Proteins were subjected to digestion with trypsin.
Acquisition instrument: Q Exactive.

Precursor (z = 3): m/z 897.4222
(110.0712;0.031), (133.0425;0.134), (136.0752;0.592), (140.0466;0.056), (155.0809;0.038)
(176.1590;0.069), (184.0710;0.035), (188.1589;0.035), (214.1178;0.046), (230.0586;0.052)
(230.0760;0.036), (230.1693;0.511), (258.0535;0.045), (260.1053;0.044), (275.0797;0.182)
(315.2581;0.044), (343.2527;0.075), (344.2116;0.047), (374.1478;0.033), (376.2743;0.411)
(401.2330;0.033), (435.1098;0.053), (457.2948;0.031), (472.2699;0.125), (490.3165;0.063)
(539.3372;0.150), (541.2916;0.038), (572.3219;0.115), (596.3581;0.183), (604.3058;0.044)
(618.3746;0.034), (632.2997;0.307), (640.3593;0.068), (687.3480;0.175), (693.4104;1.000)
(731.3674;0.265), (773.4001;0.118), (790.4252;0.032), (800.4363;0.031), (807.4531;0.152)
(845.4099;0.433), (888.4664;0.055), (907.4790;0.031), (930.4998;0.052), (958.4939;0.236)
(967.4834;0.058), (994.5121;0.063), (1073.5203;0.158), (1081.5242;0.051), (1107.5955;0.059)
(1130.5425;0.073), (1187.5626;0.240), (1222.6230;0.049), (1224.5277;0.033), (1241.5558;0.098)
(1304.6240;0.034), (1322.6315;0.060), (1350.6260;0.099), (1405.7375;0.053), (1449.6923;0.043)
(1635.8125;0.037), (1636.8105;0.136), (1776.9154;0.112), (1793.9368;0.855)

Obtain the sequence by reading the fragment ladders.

Precursor neutral mass is 2689.245 Da (m/z 897.4222, charge state 3+).

y series read C-terminus first; origin at water plus a proton (19.018):
y1 376.2743: +357.2565 = K(+229.16)
y2 539.3372: +163.0629 = Y
y3 596.3581: +57.0209 = G
y4 693.4104: +97.0523 = P
y5 807.4531: +114.0427 = N
y6 967.4834: +160.0303 = C(+57.02)
y7 1081.5242: +114.0408 = N
y8 1241.5558: +160.0316 = C(+57.02)
Last y -> MH+ (whole peptide): 1448.70 = a stretch of undetermined residues

b ladder, read from the N-terminal end, beginning with a proton (1.007):
b1 344.2116: +343.2043 = N with the terminal +229.16
b2 401.2330: +57.0214 = G
b3 472.2699: +71.0369 = A
b4 632.2997: +160.0298 = C(+57.02)
b5 731.3674: +99.0677 = V
b6 845.4099: +114.0425 = N
b7 958.4939: +113.0840 = L/I
b8 1073.5203: +115.0264 = D
b9 1130.5425: +57.0222 = G
b10 1187.5626: +57.0201 = G
b11 1350.6260: +163.0634 = Y
b12 1449.6923: +99.0663 = V

The peptide in the match is [TMT6plex]-NGAC[Carbamidomethyl]VNIDGGYVC[Carbamidomethyl]NC[Carbamidomethyl]NPGYK[TMT6plex], at 2689.245 Da by calculation. The masses do not tell L from I, so that choice is not read from the ladders.

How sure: 99%
Fragment matches: 133.04 = C(cam) immonium, 136.08 = Y immonium, 155.08 = int(PG), 214.12 = int(VN), 230.08 = int(DGG), 230.17 = cleaved tag, 260.11 = int(C[Carbamidomethyl]V), 275.08 = int(C[Carbamidomethyl]N), 344.21 = b(1), 374.15 = int(C[Carbamidomethyl]VN), 376.27 = y(1), 401.23 = b(2), 435.11 = int(C[Carbamidomethyl]NC[Carbamidomethyl]), 472.27 = b(3), 539.34 = y(2), 596.36 = y(3), 604.31 = a(4), 632.30 = b(4), 693.41 = y(4), 731.37 = b(5), 790.43 = y(5)-NH3, 807.45 = y(5), 845.41 = b(6), 930.50 = a(7), 958.49 = b(7), 967.48 = y(6), 1073.52 = b(8), 1081.52 = y(7), 1130.54 = b(9), 1187.56 = b(10), 1224.53 = y(8)-NH3, 1241.56 = y(8), 1322.63 = a(11), 1350.63 = b(11), 1449.69 = b(12)